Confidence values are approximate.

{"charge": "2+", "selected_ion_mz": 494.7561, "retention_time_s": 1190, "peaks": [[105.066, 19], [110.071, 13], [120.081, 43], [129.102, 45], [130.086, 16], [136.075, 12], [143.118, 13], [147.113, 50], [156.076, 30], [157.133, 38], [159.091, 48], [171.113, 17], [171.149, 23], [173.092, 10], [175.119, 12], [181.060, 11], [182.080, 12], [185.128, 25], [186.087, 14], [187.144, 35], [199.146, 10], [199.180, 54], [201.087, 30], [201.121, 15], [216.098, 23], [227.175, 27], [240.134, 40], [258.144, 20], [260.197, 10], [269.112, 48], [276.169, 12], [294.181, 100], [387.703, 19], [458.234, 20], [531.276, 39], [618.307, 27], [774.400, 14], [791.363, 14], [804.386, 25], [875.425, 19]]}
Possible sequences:
1. IAWSPDTAK (secure, 99%)
Chemical formula: C45H69N11O14
Theoretical neutral mass: 987.5025 Da
Error: -5.0 ppm
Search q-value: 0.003
Neutral mass: 987.498 Da
Peak labels: y1-H2O at 129.10, y1-NH3 at 130.09, y1 at 147.11, a2 at 157.13, imm W at 159.09, b2 at 185.13, y2-NH3 at 201.12, b4 at 458.23, y5 at 531.28, y6 at 618.31, y7 at 804.39, y8 at 875.43

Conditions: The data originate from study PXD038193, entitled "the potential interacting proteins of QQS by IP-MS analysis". Sampled organism(s): Arabidopsis thaliana. Conditions of this sample: material: anthers; time: flower stage 12-15; genotype: QQS overexpression (35S:QQS-GFP); extract: anti-GFP immunoprecipitation. Peptides were generated by digestion with trypsin. Fragmentation: HCD; instrument: LTQ.